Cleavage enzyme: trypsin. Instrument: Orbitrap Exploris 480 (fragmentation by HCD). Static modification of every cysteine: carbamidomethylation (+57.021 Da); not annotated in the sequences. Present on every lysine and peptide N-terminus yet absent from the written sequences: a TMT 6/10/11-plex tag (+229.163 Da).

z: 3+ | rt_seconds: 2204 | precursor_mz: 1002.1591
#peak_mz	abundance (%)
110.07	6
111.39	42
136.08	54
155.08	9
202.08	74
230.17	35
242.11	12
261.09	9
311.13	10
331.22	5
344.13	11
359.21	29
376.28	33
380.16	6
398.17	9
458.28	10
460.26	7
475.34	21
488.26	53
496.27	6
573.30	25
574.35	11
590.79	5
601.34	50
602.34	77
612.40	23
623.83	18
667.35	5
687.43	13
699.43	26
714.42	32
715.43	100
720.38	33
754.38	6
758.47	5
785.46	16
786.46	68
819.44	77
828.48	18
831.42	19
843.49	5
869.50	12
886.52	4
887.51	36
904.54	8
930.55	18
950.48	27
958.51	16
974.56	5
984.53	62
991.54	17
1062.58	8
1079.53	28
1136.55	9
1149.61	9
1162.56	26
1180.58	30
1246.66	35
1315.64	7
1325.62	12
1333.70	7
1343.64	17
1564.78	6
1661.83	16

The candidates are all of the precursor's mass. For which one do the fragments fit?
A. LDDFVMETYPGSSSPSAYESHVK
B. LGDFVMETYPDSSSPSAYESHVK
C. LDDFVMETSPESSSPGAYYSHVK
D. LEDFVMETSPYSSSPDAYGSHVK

A: LDDFVMETYPGSSSPSAYESHVK. Matched b and y ions: 25 for A, 14 for B, 11 for C and 5 for D.

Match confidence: secure
Annotation: 819.44 (b5); 136.08 (imm Y); 1246.66 (y9); 230.17 (intact tag); 376.28 (y1); 720.38 (b4); 1180.58 (b8); 1079.53 (b7); 950.48 (b6); 1162.56 (b8-H2O); 699.43 (y4); 573.30 (b3); 612.40 (y3); 475.34 (y2); 831.42 (y14++); 623.83 (y9++); 828.48 (y5); 1343.64 (b9); 991.54 (y6); 1661.83 (y14); 1325.62 (b9-H2O); 242.11 (PGS internal); 458.28 (b2); 261.09 (ME internal); 1149.61 (y8); 155.08 (PG internal); 1062.58 (y7); 1315.64 (a9); 1333.70 (y10); 496.27 (y6++); 754.38 (y12++); 1564.78 (y13); 110.07 (imm H); 667.35 (y10++)